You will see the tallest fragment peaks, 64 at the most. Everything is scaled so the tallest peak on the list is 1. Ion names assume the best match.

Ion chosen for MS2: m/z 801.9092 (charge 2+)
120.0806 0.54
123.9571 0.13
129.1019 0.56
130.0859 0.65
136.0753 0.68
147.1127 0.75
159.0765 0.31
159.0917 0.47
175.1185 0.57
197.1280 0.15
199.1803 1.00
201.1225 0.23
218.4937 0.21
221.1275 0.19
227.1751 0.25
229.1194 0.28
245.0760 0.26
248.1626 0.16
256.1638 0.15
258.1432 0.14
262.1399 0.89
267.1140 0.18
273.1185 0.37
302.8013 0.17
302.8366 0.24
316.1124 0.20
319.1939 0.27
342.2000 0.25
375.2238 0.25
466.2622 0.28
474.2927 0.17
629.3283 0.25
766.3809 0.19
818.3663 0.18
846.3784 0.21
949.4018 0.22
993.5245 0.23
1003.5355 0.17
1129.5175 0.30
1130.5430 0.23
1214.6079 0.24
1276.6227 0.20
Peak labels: 147.1127 [y1] | 262.1399 [y2] | 375.2238 [y3] | 474.2927 [y4] | 993.5245 [y9] | 159.0765 [b2] | 273.1185 [b3] | 766.3809 [b8] | 1129.5175 [b11] | 129.1019 [y1-H2O] | 130.0859 [y1-NH3] | 120.0806 [imm. F]
Leading candidate: TGNLSHGVFTDVLDK
P(correct): 99%
Molecular formula: C70H111N19O24
Cleavages seen: 8 of 14
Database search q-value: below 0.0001
Protein: S-adenosylmethionine:tRNA ribosyltransferase-isomerase (queA, B4EU12)
Species: Proteus mirabilis
Residues whose order the peaks leave open: T1-G2, L4-H6, G7-V8, F9-D11

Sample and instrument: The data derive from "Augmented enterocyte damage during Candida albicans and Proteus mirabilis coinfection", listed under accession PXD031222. Species in the dataset: Candida albicans and Proteus mirabilis HI4320. Cleavage enzyme: trypsin. Instrument | Q Exactive HF.